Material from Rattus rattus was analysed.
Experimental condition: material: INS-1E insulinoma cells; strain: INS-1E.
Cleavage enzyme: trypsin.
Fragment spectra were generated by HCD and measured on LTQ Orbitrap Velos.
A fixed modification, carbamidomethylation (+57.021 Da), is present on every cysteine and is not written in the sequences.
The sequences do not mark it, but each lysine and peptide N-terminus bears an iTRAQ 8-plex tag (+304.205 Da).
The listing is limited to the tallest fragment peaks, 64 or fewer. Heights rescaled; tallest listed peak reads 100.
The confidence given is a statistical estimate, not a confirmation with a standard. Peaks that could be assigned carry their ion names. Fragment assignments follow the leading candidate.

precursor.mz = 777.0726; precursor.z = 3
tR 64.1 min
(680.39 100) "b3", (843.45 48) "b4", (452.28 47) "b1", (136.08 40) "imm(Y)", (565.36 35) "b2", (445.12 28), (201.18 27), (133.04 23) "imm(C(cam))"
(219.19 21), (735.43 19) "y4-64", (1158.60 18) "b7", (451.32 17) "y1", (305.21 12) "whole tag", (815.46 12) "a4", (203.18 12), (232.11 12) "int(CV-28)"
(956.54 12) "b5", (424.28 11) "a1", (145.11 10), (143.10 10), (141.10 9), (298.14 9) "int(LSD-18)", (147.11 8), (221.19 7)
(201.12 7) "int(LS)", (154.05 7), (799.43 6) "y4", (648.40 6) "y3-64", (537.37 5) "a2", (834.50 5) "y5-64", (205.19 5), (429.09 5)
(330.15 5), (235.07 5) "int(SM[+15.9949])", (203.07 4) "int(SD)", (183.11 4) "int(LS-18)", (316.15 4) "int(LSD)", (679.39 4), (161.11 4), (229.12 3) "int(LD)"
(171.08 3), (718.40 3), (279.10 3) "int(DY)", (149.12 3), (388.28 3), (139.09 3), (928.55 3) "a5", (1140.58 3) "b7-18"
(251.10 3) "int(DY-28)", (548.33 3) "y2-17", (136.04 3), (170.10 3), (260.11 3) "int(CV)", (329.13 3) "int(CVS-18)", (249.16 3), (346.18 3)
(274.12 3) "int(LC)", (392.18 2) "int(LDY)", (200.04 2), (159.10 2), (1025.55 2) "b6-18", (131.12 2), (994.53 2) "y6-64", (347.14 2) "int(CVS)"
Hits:
1) FLDYLSDLCVSM[+15.9949]NK - almost certain
Mods: oxidation on M12
Calculated mass: 2328.1955 Da
Precursor mass error: +0.2 ppm
Backbone bonds with an ion: 8 of 13
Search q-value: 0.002
Neutral mass: 2328.196 Da
Order taken from the database: S6-D7, L8-V10, S11-N13